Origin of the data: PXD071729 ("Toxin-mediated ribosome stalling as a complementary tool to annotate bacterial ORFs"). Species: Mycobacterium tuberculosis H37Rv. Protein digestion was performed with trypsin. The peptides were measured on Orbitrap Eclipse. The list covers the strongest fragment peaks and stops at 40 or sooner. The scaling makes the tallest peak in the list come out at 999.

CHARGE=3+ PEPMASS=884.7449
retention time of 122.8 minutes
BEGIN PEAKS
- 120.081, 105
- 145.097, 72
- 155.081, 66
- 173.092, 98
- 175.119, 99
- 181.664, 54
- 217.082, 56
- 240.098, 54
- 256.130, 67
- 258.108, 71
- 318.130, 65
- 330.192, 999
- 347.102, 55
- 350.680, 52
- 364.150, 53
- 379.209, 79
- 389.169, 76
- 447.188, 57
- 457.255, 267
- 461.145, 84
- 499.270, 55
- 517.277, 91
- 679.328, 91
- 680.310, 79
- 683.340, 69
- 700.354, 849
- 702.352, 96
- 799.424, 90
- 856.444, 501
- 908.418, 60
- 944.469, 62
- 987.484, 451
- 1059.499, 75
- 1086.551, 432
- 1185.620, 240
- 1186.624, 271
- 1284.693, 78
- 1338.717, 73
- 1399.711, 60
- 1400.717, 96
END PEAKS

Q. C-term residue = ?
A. R, that is, arginine.

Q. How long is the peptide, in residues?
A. Its length is 25 residues.

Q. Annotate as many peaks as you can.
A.
y1 +R: 175.119
y3 +GF: 379.209
y6 +PSH: 700.354
y6(2+): 350.680
y7 +V: 799.424
y8 +G: 856.444
y9 +M: 987.484
y10 +V: 1086.551
y11 +V: 1185.620
y12 +V: 1284.693
y13 +D: 1399.711
b2 +AT: 173.092
b4 +TD: 389.169
b2-H2O: 155.081
b3-H2O: 256.130
a2: 145.097
internal TD: 217.082
internal TTD: 318.130
internal C(cam)AD: 347.102
internal TDF: 364.150
internal NC(cam)AD: 461.145
immonium F: 120.081
y11 M+1: 1186.624
y13 M+1: 1400.717

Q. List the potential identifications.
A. ATTDFTEAANC(cam)ADVVVMGVPSHGFR, probability 99%

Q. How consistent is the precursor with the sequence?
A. The theoretical value, m/z 884.7442, yields a relative error of +0.8 ppm.

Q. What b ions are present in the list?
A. b2 and b4.

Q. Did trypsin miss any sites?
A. No missed cleavages.

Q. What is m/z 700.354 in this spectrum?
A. The peak at m/z 700.354 is y6: the last 6 residues (PSHGFR), charge 1+.